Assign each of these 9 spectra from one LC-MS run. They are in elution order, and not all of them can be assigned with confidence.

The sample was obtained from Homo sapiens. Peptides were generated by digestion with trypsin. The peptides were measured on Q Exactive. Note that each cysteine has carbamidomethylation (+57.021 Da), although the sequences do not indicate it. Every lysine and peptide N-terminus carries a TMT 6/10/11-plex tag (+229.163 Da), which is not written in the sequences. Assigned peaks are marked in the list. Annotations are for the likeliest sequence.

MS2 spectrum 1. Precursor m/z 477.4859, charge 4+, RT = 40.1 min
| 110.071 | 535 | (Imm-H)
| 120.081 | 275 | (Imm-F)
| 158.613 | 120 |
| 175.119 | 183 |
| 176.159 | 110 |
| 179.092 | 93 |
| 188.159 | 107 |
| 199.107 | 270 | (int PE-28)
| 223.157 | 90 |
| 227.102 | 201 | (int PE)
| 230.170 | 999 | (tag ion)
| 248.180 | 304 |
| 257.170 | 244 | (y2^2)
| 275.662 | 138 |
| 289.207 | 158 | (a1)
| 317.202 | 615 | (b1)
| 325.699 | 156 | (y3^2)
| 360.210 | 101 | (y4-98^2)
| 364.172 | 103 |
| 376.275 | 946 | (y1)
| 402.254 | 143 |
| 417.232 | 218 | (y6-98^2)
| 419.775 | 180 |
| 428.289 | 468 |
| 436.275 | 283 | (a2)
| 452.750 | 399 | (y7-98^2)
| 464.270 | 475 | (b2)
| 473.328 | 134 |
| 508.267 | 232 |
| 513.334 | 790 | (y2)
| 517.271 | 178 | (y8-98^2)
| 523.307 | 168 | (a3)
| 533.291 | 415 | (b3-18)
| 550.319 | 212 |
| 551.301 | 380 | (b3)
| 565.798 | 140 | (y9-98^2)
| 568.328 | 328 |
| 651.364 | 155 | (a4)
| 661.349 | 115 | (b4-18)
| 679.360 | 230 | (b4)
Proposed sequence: SFSQPEAGGS[+79.9663]HHK
Confidence in the match: 99%
Modified residues: phosphorylation on S10
From protein: Heterogeneous nuclear ribonucleoprotein L-like (HNRNPLL, Q8WVV9)

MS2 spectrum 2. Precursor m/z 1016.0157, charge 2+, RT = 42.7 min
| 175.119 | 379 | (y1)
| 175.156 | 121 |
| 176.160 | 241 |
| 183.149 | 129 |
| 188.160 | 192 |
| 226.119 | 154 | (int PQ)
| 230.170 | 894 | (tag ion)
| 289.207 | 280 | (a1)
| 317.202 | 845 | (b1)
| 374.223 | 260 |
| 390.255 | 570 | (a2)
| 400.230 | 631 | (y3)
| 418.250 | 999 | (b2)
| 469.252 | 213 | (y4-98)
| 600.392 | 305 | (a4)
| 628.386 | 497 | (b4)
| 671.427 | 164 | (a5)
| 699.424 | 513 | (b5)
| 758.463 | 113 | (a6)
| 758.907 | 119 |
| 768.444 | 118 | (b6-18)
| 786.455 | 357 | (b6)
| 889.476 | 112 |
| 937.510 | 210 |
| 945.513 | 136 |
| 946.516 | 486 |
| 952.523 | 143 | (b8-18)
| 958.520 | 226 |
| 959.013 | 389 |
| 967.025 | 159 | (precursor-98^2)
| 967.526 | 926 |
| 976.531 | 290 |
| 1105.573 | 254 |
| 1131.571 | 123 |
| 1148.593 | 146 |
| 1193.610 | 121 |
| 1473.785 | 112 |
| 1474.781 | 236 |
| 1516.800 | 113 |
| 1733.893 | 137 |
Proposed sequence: STPLASPSPSPGRS[+79.9663]PQR
Confidence in the match: 90%
Modified residues: phosphorylation on S14
From protein: Protein ELYS (AHCTF1, Q8WYP5)

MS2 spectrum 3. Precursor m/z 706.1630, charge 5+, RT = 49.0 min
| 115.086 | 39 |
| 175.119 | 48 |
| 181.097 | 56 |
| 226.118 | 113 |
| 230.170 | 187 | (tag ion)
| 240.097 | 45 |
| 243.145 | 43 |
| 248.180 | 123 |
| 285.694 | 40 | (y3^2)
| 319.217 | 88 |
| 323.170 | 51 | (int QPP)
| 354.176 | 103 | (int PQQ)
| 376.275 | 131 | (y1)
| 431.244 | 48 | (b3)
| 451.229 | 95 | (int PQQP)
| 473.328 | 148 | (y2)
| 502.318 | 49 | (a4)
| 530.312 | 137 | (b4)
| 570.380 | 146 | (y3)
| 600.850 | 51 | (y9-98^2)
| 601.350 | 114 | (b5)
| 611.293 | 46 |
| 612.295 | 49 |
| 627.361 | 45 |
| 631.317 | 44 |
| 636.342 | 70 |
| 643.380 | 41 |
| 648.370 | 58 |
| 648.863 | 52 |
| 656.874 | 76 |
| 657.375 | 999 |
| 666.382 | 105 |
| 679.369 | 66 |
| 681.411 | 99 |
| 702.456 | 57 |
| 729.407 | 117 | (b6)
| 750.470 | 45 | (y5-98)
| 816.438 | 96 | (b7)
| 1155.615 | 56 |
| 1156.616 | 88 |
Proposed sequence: GSGVAQSPQQPPPQQQQQQPPQQPT[+79.9663]PPK
Confidence in the match: 90%
Modified residues: phosphorylation on T25
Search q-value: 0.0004
From protein: Phosphofurin acidic cluster sorting protein 1 (PACS1, Q6VY07)

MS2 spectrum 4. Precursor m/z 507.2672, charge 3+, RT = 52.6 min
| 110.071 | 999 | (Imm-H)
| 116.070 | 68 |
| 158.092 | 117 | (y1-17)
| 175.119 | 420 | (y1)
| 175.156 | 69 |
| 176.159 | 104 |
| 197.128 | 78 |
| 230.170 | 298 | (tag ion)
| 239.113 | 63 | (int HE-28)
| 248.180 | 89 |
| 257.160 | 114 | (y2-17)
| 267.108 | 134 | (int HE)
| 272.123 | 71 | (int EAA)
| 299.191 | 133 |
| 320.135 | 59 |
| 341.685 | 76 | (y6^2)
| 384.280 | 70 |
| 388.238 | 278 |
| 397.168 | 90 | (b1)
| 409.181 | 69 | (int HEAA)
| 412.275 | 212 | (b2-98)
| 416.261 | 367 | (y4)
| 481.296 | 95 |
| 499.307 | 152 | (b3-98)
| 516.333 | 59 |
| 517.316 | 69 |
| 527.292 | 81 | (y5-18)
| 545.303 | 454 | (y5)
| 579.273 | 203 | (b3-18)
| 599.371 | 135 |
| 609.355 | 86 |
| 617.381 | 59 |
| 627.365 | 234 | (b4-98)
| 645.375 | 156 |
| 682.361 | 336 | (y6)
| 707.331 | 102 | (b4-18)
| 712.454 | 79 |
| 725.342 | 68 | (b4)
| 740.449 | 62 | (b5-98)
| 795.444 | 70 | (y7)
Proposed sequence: S[+79.9663]LSQIHEAAVR
Confidence in the match: 99%
Modified residues: phosphorylation on S1
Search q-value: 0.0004
From protein: Myoferlin (MYOF, Q9NZM1)

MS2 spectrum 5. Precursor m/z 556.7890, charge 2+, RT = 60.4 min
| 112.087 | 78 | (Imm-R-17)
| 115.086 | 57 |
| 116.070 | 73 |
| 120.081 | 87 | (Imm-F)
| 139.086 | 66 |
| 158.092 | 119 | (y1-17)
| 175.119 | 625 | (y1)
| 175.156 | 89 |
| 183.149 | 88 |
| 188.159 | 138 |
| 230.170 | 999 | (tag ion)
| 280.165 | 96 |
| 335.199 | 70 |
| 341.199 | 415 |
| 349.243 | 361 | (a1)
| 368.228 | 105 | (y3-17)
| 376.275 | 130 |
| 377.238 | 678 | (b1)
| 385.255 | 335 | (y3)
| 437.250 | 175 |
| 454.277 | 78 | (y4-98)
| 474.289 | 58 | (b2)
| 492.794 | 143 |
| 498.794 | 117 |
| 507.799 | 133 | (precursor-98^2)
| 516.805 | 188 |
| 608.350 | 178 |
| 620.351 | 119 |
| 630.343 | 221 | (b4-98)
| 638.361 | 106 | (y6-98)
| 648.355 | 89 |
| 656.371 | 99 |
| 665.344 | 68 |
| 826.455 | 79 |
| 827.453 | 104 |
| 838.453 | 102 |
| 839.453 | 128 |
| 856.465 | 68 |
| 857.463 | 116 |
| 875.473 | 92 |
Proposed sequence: FPSS[+79.9663]PLR
Confidence in the match: 95%
Modified residues: phosphorylation on S4
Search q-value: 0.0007
From protein: Retinoblastoma-associated protein (RB1, P06400)

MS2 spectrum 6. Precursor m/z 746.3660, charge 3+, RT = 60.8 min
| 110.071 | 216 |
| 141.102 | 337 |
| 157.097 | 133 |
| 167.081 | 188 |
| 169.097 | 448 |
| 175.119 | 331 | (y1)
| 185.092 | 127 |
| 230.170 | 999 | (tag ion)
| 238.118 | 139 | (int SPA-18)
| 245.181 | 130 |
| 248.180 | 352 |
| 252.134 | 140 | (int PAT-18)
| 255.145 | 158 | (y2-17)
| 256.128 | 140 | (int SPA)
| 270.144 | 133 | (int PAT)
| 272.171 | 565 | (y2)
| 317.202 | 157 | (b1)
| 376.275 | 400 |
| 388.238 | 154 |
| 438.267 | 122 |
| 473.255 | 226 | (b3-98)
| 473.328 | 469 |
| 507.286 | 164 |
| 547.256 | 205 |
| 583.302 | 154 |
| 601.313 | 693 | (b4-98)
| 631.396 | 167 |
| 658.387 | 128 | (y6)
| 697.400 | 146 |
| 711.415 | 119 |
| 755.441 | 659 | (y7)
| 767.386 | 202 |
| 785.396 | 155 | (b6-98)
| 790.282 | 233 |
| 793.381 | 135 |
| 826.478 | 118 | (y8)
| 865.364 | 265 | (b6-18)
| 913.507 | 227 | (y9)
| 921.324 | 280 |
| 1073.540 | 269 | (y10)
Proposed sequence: SSS[+79.9663]QPSPAICSAPATLTPR
Confidence in the match: 65%
Next best: SS[+79.9663]SQPSPAICSAPATLTPR (25%); SSSQPS[+79.9663]PAICSAPATLTPR (5%)
From protein: Adrenocortical dysplasia protein homolog (ACD, Q96AP0)

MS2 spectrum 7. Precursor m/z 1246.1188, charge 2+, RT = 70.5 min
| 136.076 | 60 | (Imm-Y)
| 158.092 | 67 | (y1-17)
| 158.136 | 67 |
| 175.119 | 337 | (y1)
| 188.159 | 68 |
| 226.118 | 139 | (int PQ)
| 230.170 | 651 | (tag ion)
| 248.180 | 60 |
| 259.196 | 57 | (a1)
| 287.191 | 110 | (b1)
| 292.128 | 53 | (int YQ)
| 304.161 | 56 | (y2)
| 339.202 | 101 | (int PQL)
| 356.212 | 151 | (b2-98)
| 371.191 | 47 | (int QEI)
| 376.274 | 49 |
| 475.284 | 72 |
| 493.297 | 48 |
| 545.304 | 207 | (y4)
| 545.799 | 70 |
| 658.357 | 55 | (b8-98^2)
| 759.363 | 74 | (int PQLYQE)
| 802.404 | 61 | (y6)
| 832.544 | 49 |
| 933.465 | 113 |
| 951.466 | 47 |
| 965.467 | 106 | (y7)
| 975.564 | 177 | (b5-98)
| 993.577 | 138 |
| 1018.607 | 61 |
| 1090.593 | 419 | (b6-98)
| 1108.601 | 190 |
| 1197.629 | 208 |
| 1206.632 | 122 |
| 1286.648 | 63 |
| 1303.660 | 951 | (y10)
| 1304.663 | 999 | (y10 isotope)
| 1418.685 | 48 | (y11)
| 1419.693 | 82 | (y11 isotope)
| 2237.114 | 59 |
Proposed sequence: GS[+79.9663]FKDDPQLYQEIQER
Confidence in the match: 99%
Modified residues: phosphorylation on S2
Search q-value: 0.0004
From protein: Rho guanine nucleotide exchange factor 16 (ARHGEF16, Q5VV41)

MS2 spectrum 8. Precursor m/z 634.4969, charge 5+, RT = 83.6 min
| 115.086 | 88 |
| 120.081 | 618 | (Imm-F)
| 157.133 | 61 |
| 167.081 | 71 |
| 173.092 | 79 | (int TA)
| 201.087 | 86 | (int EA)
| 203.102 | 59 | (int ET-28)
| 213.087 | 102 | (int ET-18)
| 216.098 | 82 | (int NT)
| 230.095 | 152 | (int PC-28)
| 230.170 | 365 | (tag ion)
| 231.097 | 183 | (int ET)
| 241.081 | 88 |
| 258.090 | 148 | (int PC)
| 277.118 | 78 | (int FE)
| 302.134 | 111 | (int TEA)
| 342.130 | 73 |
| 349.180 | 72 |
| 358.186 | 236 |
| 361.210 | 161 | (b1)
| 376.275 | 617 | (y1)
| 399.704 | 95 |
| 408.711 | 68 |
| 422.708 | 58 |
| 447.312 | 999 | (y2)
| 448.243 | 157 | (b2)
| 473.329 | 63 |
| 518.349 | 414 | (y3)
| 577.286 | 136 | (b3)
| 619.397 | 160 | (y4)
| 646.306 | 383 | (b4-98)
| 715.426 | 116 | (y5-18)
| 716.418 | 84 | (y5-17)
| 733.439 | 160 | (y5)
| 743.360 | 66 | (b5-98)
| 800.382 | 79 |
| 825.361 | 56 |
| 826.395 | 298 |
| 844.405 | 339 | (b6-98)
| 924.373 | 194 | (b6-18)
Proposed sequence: MSES[+79.9663]PTPCSGSSFEETEALVNTAAK
Confidence in the match: 90%
Modified residues: phosphorylation on S4
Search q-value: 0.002
From protein: Transforming acidic coiled-coil-containing protein 2 (TACC2, O95359)

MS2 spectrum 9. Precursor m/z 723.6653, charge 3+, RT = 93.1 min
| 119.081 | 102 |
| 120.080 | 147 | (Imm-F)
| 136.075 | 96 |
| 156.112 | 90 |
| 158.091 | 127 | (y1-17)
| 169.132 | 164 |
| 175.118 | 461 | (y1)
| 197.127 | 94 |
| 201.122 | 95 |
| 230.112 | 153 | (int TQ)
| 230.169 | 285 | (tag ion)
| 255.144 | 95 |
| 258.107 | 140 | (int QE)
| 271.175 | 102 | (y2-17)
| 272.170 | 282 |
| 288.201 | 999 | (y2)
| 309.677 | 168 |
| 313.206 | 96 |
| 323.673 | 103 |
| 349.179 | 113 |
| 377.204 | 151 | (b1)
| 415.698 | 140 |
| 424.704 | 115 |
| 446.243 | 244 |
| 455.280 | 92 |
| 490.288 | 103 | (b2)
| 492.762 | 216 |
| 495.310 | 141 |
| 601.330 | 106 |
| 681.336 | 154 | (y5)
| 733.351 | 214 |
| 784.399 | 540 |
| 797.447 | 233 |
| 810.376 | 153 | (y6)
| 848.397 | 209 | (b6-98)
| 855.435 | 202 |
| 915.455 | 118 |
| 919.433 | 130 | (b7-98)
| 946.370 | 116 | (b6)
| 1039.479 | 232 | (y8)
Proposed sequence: M[+15.9949]LS[+79.9663]SSDAITQEFMDLR
Confidence in the match: 50%
Next best: M[+15.9949]LSS[+79.9663]SDAITQEFMDLR (45%)
From protein: Microtubule-actin cross-linking factor 1, isoforms 1/2/3/4/5 (MACF1, Q9UPN3)